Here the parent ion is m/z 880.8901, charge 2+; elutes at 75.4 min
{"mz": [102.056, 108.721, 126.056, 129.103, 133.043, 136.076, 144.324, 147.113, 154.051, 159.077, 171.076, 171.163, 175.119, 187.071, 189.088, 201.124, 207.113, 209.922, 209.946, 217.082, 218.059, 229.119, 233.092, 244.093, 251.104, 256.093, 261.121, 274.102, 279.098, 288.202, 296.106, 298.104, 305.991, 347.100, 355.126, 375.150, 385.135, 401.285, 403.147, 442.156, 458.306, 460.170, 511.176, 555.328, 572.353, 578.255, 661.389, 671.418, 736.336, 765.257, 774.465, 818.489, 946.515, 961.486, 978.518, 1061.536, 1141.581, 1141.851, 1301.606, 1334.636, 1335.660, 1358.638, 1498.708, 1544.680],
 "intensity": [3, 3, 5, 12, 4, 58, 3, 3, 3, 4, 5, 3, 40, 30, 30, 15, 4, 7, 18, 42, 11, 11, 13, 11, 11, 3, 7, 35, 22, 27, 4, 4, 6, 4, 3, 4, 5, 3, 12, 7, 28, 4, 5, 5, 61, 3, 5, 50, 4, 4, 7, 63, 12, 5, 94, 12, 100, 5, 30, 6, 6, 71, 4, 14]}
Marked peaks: 175.119 [y(1)], 288.202 [y(2)], 401.285 [y(3)], 458.306 [y(4)], 572.353 [y(5)], 671.418 [y(6)], 818.489 [y(7)], 978.518 [y(8)], 1141.581 [y(9)], 1301.606 [y(10)], 1358.638 [y(11)], 1544.680 [y(13)], 217.082 [b(2)], 274.102 [b(3)], 403.147 [b(4)], 460.170 [b(5)], 555.328 [y(5)-NH3], 961.486 [y(8)-NH3], 256.093 [b(3)-H2O], 385.135 [b(4)-H2O], 442.156 [b(5)-H2O], 765.257 [b(7)-H2O], 189.088 [a(2)], 375.150 [a(4)], 159.077 [internal EG-CO], 187.071 [internal EG], 218.059 [internal GC(cam)], 244.093 [internal GEG], 347.100 [internal EGC(cam)], 102.056 [immonium E], 133.043 [immonium C(cam)], 136.076 [immonium Y]
Likeliest peptide: SEGEGC(cam)YC(cam)FVNGILR (very high, 99%)
Modifications: carbamidomethylation on C6 and carbamidomethylation on C8 | Elemental formula: C74H113N21O25S2 | Precursor mass error: -0.1 ppm | Explained intensity: 79% | Bonds covered: 13 of 14 | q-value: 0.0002 | Source protein: Bifunctional carbon monoxide dehydrogenase/acetyl-CoA synthase,nickel-inserting subunit (CD630_07240, Q189S2) | Species: Clostridioides difficile | Neutral mass: 1759.766 Da

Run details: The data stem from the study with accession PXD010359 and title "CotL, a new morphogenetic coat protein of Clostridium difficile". The origin of the sample is Clostridioides difficile 630. Proteolytic enzyme: trypsin. Mass spectrometer Q Exactive HF, fragmentation HCD.